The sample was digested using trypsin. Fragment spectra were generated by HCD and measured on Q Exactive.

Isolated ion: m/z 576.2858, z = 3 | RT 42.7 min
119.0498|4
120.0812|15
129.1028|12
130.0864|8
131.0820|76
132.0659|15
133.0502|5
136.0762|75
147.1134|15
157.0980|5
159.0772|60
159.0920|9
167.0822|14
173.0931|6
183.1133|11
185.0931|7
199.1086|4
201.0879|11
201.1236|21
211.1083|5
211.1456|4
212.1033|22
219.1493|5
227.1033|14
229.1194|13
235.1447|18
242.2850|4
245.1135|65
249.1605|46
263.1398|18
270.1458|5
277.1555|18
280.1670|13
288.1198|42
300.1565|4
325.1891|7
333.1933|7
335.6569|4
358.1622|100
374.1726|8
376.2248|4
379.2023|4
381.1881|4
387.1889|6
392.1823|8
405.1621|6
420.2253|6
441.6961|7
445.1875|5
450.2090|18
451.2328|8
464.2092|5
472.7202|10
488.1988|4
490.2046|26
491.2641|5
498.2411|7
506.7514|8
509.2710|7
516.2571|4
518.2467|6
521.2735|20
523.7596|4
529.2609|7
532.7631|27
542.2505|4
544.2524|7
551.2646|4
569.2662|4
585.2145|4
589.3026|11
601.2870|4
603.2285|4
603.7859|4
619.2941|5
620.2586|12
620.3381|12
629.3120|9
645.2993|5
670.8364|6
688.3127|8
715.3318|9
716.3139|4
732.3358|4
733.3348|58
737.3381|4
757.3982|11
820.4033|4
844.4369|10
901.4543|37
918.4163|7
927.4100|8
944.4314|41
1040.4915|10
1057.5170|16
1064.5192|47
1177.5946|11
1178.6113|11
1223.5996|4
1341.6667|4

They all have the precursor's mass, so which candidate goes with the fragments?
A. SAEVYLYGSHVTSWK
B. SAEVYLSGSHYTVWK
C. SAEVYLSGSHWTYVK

A
The b and y ion matches total 19 for A, 11 for B and 10 for C.

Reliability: 0.99
Fragment ions: y1 147.1134; y2 333.1933; y3 420.2253; y4 521.2735; y5 620.3381; y6 757.3982; y6^2+ 379.2023; y7 844.4369; y8 901.4543; y8^2+ 451.2328; y9 1064.5192; y9^2+ 532.7631; y10 1177.5946; y10^2+ 589.3026; y11^2+ 670.8364; y14^2+ 820.4033; b2 159.0772; b3 288.1198; b4 387.1889; y1-H2O 129.1028; y1-NH3 130.0864; y9-H2O^2+ 523.7596; a2 131.0820; internal-AEV 300.1565; internal-EVY-H2O 374.1726; internal-VYL 376.2248; internal-GSHV 381.1881; internal-EVY 392.1823; internal-YGSH 445.1875; Imm-Y 136.0762; Imm-W 159.0920